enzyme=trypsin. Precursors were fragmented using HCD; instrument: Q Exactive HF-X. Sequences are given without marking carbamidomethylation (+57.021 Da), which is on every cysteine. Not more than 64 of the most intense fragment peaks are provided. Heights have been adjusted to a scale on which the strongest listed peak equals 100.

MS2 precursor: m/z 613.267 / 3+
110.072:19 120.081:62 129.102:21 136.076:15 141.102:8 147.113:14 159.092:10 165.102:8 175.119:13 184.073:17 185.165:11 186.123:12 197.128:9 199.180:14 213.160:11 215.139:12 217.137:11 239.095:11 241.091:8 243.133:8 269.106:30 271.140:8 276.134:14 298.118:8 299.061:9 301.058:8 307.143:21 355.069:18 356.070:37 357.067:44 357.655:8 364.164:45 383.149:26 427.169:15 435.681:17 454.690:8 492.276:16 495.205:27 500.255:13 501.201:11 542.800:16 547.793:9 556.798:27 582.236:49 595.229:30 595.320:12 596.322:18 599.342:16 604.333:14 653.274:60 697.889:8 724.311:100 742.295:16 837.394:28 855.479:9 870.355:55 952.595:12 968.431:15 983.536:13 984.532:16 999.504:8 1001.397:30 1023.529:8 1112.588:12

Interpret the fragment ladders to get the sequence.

The precursor's neutral mass is 1836.779 Da, given m/z 613.267 and charge 3+.

From the C-terminus, the y series, with water plus one proton (19.018) as its origin:
y1 147.113: +128.095 = K
y2 307.143: +160.030 = C(+57.02)
y3 364.164: +57.021 = G
y4 495.205: +131.041 = M
y5 582.236: +87.031 = S
y6 653.274: +71.038 = A
y7 724.311: +71.037 = A
y8 837.394: +113.083 = L/I
y9 968.431: +131.037 = M
Subtract the last y ion from the whole peptide (MH+): 869.36 = residues not identified by this step

In the b series, reading runs from the N-terminus and begins at a proton (1.007):
b2 269.106: +268.099 = possibly H + M (order not shown)
b3 383.149: +114.043 = N
b5 595.229: +212.080 = possibly D + P (order not shown)
b6 742.295: +147.066 = F
b7 870.355: +128.060 = Q
b8 1001.397: +131.042 = M

Partial sequence: (268.099 Da)N(212.080 Da)FQMLAASMGCK. Any L could be I.

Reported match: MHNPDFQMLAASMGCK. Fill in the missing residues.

MH weighs 268.099, for the gap of 268.099.
PD weighs 212.080, for the gap of 212.080.
Whole peptide: calculated 1836.778 Da, measured 1836.779.

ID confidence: 99%
Labelled peaks: 724.311 [y7] | 120.081 [F immonium] | 653.274 [y6] | 870.355 [b7] | 582.236 [y5] | 364.164 [y3] | 595.229 [b5] | 269.106 [b2] | 1001.397 [b8] | 837.394 [y8] | 495.205 [y4] | 383.149 [b3] | 307.143 [y2] | 129.102 [y1-H2O] | 110.072 [H immonium] | 435.681 [b7²⁺] | 742.295 [b6] | 968.431 [y9] | 427.169 [b7-NH3²⁺] | 276.134 [int FQ] | 147.113 [y1] | 501.201 [b8²⁺] | 298.118 [b5²⁺]